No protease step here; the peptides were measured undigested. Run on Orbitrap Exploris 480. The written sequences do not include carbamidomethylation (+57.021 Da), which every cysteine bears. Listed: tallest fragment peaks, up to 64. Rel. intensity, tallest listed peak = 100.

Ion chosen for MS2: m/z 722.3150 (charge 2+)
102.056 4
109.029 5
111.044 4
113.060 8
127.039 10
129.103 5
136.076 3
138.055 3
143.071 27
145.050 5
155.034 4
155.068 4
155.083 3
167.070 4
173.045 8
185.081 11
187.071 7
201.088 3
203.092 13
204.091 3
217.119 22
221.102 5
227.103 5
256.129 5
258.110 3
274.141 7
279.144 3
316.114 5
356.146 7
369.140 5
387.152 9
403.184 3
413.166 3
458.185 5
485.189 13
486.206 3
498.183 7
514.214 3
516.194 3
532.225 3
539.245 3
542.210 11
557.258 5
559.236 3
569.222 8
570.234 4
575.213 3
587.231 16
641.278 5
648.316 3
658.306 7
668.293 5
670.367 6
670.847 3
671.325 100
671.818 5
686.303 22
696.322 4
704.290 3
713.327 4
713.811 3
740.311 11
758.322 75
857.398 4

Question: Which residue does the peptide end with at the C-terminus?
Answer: Threonine (T).

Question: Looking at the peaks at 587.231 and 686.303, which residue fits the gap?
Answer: They sit 99.072 apart, and that matches valine (V) (residue mass 99.068).

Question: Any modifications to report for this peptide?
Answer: Nope.

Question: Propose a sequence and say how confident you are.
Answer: EAGEEAVPEEEGPT
Confidence: near certain

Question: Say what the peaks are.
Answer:
a1	102.056
b2	201.088
y2	217.119
y3-H2O	256.129
b3	258.110
y3	274.141
GEE internal	316.114
PEE internal	356.146
b4-H2O	369.140
b4	387.152
y4	403.184
EEGP internal	413.166
PEEE internal	485.189
b5-H2O	498.183
y5-H2O	514.214
b5	516.194
y5	532.225
PEEEG internal	542.210
a6	559.236
b6-H2O	569.222
b6	587.231
a7	658.306
b7-H2O	668.293
b7	686.303
y7-H2O	740.311
y7	758.322
y8	857.398

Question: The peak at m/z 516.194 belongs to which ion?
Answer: Peak at m/z 516.194, assigned b5: the first 5 residues (EAGEE), charge 1+.

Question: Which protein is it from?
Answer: Chromogranin-A (CHGA, P10645), residues 238 to 251.

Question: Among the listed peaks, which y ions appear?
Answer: y2, y3, y4, y5, y7 and y8.